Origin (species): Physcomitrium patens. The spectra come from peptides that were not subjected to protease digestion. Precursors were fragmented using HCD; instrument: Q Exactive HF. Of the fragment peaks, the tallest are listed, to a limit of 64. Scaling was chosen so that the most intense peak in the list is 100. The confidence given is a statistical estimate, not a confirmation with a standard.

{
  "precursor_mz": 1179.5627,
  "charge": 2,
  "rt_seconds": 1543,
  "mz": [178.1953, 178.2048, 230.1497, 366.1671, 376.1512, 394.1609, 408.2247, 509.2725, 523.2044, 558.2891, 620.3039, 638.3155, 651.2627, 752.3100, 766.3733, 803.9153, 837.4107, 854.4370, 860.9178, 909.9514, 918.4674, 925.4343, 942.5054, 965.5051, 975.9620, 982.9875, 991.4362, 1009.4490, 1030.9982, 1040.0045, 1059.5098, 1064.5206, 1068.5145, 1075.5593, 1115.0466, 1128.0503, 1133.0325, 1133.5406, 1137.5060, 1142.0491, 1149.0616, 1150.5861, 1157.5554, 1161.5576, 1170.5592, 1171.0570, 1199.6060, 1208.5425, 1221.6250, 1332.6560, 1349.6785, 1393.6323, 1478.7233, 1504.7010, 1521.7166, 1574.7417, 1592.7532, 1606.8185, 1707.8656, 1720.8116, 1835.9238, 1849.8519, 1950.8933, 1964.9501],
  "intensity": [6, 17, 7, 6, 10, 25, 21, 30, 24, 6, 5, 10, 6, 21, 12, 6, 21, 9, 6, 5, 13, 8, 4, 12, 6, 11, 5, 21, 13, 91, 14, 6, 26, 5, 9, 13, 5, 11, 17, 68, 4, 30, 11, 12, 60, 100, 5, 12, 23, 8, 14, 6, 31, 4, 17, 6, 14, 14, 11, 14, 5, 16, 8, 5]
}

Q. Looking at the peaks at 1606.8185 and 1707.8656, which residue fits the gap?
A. The gap amounts to 101.0471; the matching residue is threonine (T) at residue mass 101.0477.

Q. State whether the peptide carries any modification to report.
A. Yes. Reportable: acetylation on the N-terminus.

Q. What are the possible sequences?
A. [Acetyl]-STYEQTKEQAGQKAQETKGFG
Confidence: 99%

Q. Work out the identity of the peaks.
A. y4 (408.2247), y5 (509.2725), y6 (638.3155), y7 (766.3733), y8 (837.4107), y9 (965.5051), y11 (1150.5861), y12 (1221.6250), y13 (1349.6785), y14 (1478.7233), y15 (1606.8185), y15^2 (803.9153), y16 (1707.8656), y16^2 (854.4370), y17 (1835.9238), y17^2 (918.4674), y18^2 (982.9875), y19^2 (1064.5206), y20^2 (1115.0466), b3 (394.1609), b4 (523.2044), b5 (651.2627), b6 (752.3100), b8 (1009.4490), b9 (1137.5060), b10 (1208.5425), b12 (1393.6323), b13 (1521.7166), b14 (1592.7532), b15 (1720.8116), b15^2 (860.9178), b16 (1849.8519), b16^2 (925.4343), b17 (1950.8933), b17^2 (975.9620), b18^2 (1040.0045), b19^2 (1068.5145), b20^2 (1142.0491), y6-H2O (620.3039), y10-H2O (1075.5593), y13-NH3 (1332.6560), y17-NH3^2 (909.9514), b3-H2O (376.1512), b8-H2O (991.4362), b13-NH3 (1504.7010), b14-H2O (1574.7417), b18-H2O^2 (1030.9982), b19-H2O^2 (1059.5098), a3 (366.1671), parent-H2O^2 (1170.5592), parent-NH3^2 (1171.0570), int(TK) (230.1497)

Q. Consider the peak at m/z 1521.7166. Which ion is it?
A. m/z 1521.7166 is assigned as b13, that is, the first 13 residues (STYEQTKEQAGQK), charge 1+.

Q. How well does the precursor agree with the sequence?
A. The computed m/z is 1179.5640; the error is therefore -1.1 ppm.

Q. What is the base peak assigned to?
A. The identity of the m/z 1171.0570 peak is parent-NH3^2: the whole peptide after loss of ammonia.

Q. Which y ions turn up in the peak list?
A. y4, y5, y6, y7, y8, y9, y11, y12, y13, y14, y15, y16, y17, y18, y19 and y20.